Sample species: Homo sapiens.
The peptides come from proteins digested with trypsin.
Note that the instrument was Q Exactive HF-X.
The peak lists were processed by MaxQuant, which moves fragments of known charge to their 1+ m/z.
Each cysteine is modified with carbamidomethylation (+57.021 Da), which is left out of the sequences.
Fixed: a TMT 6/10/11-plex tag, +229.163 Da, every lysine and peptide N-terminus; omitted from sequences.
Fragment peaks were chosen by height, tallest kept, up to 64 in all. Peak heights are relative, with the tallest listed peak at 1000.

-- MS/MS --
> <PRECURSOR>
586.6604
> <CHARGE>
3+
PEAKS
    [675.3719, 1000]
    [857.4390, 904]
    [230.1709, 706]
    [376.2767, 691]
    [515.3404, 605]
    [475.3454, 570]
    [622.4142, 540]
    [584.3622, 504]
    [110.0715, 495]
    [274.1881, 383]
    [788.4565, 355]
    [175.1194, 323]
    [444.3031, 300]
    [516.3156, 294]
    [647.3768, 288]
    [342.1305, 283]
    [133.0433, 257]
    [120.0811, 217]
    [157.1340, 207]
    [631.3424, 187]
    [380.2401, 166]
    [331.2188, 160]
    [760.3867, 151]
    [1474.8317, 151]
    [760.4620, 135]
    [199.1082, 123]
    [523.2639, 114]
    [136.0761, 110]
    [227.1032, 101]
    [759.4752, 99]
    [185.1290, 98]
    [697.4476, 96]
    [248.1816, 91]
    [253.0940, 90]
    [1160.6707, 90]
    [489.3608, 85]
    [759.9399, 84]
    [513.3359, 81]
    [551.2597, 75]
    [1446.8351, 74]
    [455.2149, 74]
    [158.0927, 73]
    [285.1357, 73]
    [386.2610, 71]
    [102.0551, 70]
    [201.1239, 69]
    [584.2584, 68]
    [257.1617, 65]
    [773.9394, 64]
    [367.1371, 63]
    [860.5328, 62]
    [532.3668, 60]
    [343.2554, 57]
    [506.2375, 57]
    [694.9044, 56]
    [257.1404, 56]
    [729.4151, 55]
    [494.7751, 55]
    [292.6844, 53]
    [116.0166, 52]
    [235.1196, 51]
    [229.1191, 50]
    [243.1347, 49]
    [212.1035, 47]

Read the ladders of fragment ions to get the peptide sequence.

With a charge of 3+, the precursor at m/z 586.6604 amounts to 1756.959 Da as a neutral molecule.

y ladder, read from the C-terminal end, beginning with water plus a proton (19.018):
y1 175.1194: +156.1016 = R
y2 274.1881: +99.0687 = V
y4 516.3156: +242.1275 = a mass that would fit E + L/I
y5 631.3424: +115.0268 = D
y6 760.3867: +129.0443 = E
y7 857.4390: +97.0523 = P
From: last y ion; to: whole peptide (MH+); difference: 900.53 = a gap that this step does not resolve

b series, read from the N-terminus, starting from a proton (1.007):
b1 331.2188: +330.2115 = T with the terminal +229.16
b2 444.3031: +113.0843 = L/I
b3 515.3404: +71.0373 = A
b4 675.3719: +160.0315 = C(+57.02)
b5 788.4565: +113.0846 = L/I

From b 788.4565, y 857.4390 and the neutral mass: 113.08 = L/I

These steps get as far as TLACLLPED<242.1275>VR, leaving the gaps open. Any L could be I.

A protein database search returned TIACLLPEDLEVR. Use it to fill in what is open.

242.1275: LE, 242.127 by calculation
The whole peptide comes to 1756.960 Da, against 1756.959 measured.

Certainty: almost certain
Fragment ions: 102.06 immonium E, 133.04 immonium C(cam), 158.09 y1-NH3, 175.12 y1, 230.17 whole tag, 257.16 y2-NH3, 274.19 y2, 331.22 b1, 342.13 int. PED, 444.30 b2, 455.21 int. LPED, 515.34 b3, 516.32 y4, 584.26 int. PEDLE, 631.34 y5, 647.38 a4, 675.37 b4, 760.39 y6, 760.46 a5, 788.46 b5, 857.44 y7